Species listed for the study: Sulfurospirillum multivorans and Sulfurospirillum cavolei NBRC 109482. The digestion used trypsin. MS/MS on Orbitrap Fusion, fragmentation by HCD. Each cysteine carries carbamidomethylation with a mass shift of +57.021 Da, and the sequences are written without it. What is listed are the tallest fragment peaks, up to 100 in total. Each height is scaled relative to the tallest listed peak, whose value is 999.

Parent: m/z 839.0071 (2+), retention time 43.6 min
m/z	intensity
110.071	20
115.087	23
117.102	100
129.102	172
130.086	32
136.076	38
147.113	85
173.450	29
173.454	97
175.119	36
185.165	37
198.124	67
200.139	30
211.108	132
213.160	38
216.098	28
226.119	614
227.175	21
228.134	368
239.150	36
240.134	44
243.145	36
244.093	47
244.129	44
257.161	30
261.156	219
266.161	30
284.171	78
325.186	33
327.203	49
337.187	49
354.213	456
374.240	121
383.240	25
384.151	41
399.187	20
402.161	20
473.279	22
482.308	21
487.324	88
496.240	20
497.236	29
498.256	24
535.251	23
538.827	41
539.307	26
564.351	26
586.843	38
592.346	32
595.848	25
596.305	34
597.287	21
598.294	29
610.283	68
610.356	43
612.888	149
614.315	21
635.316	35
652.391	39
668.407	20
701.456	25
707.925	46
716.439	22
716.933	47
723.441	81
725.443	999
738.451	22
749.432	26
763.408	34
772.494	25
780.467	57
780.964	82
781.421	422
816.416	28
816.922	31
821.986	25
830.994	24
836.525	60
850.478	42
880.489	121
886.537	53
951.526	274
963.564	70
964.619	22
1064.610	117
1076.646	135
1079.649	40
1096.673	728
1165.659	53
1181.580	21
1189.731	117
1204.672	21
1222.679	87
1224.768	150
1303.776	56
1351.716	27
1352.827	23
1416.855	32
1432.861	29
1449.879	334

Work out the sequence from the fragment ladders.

Precursor (2+) at m/z 839.0071: neutral mass 1676.000 Da.

y series read C-terminus first; origin at water plus a proton (19.018):
y1 147.113: +128.095 = K
y2 261.156: +114.043 = N
y3 374.240: +113.084 = L/I
y4 487.324: +113.084 = L/I
y6 701.456: +214.132 = a gap consistent with L/I + T
y7 772.494: +71.038 = A
y8 886.537: +114.043 = N
y10 1096.673: +210.136 = a gap consistent with L/I + P
y11 1224.768: +128.095 = K
y12 1352.827: +128.059 = Q
y13 1449.879: +97.052 = P
Beyond the last y ion, up to the whole peptide (MH+): 227.13 = a gap consistent with A + R, or L/I + N, or Q + V

Start at 1.007 (a proton) and follow the b series from the N-terminus:
b2 228.134: +227.127 = a gap consistent with A + R, or L/I + N, or Q + V
b3 325.186: +97.052 = P
b 1303.776: +978.590 = a stretch that the mass alone does not identify
b 1416.855: +113.079 = L/I
Spacing between the final b ion and MH+ minus water: 242.14 = a gap consistent with E + L/I, or K + N

Result: (227.127 Da)PQK(210.136 Da)NA(214.132 Da)LLNK, incomplete where a mass is shown. Read L as L or I.

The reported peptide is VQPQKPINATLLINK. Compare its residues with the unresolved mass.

Gap 227.127 -> VQ (227.127)
Gap 210.136 -> PI (210.137)
Gap 214.132 -> TL (214.132)
Peptide mass: 1675.998 Da (calculated).

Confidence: 99%
Ions assigned:
m/z 129.102: y1-H2O
m/z 130.086: y1-NH3
m/z 147.113: y1
m/z 198.124: QP-CO internal
m/z 200.139: a2
m/z 211.108: b2-NH3
m/z 226.119: QP internal
m/z 227.175: LL internal
m/z 228.134: b2
m/z 243.145: y2-H2O
m/z 244.129: y2-NH3
m/z 257.161: QK internal
m/z 261.156: y2
m/z 325.186: b3
m/z 354.213: PQK internal
m/z 374.240: y3
m/z 487.324: y4
m/z 539.307: b10^2
m/z 564.351: PQKPI internal
m/z 586.843: b11-H2O^2
m/z 595.848: b11^2
m/z 610.356: PINATL internal
m/z 612.888: y11^2
m/z 652.391: b12^2
m/z 668.407: y12-NH3^2
m/z 701.456: y6
m/z 716.439: y13-H2O^2
m/z 716.933: y13-NH3^2
m/z 725.443: y13^2
m/z 772.494: y7
m/z 780.467: y14-H2O^2
m/z 780.964: y14-NH3^2
m/z 886.537: y8
m/z 1079.649: y10-NH3
m/z 1096.673: y10
m/z 1224.768: y11
m/z 1303.776: b12
m/z 1352.827: y12
m/z 1416.855: b13
m/z 1432.861: y13-NH3
m/z 1449.879: y13
Further peaks fit a co-eluting peptide: VLNEGTIAVPSDVVHK [z=2] - b2 213.160, y2 284.171, b3 327.203, y3 383.240, y4 482.308, b6 614.315, y7 781.421, y8 880.489, y9 951.526, y10 1064.610, y11 1165.659, y12 1222.679, y13 1351.716